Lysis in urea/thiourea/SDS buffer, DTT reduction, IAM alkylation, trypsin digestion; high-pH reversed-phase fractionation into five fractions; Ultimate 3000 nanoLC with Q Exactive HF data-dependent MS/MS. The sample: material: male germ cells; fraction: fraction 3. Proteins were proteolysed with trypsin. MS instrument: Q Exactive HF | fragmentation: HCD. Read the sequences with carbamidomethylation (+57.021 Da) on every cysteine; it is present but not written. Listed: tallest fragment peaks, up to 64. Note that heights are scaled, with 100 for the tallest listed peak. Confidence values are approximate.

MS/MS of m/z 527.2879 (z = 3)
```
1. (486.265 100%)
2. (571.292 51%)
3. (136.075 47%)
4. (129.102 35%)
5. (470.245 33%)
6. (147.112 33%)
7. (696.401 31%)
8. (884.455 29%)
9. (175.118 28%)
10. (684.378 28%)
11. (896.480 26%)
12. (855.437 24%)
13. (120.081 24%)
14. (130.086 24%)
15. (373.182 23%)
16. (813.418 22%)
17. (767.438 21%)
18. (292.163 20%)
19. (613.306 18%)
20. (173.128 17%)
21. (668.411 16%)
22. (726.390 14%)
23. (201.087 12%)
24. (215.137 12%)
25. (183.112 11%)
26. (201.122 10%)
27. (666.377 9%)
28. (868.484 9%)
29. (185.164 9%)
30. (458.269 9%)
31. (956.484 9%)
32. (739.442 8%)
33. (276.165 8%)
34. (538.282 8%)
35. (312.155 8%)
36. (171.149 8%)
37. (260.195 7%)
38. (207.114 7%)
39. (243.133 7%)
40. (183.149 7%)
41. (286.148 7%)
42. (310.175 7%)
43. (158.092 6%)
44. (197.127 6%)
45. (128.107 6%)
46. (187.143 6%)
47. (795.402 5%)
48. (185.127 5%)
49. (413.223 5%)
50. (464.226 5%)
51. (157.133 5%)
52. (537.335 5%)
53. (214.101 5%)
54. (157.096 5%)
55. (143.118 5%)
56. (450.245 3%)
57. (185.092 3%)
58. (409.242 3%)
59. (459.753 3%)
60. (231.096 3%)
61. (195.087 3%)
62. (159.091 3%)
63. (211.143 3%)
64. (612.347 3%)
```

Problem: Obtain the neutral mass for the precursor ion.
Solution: 1578.842 Da [(m/z − 1.00728) × 3].

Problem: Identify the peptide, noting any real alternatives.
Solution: RSELPIAELTGHTR [secure, 99%]

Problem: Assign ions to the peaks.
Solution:
- IA-CO internal, 157.133
- y1-NH3, 158.092
- y1, 175.118
- LP-CO internal, 183.149
- IA internal, 185.127
- LT-CO internal, 187.143
- GH internal, 195.087
- LT-H2O internal, 197.127
- AE internal, 201.087
- y3++, 207.114
- LP internal, 211.143
- LT internal, 215.137
- EL internal, 243.133
- y2, 276.165
- y5++, 286.148
- b5++, 292.163
- b3, 373.182
- y3, 413.223
- a4, 458.269
- y4, 470.245
- b4, 486.265
- y5, 571.292
- a6, 668.411
- y6, 684.378
- b6, 696.401
- a7, 739.442
- b7, 767.438
- y7-H2O, 795.402
- y7, 813.418
- a8, 868.484
- y8, 884.455
- b8, 896.480

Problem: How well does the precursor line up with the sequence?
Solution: From the calculated m/z, 527.2899, an error of -3.8 ppm follows.

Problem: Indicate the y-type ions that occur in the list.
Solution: y1, y2, y3, y4, y5, y6, y7 and y8.

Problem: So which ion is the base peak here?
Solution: m/z 486.265 corresponds to b4, i.e. the first 4 residues (RSEL), charge 1+.

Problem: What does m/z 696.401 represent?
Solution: What appears at m/z 696.401 is b6, namely the first 6 residues (RSELPI), charge 1+.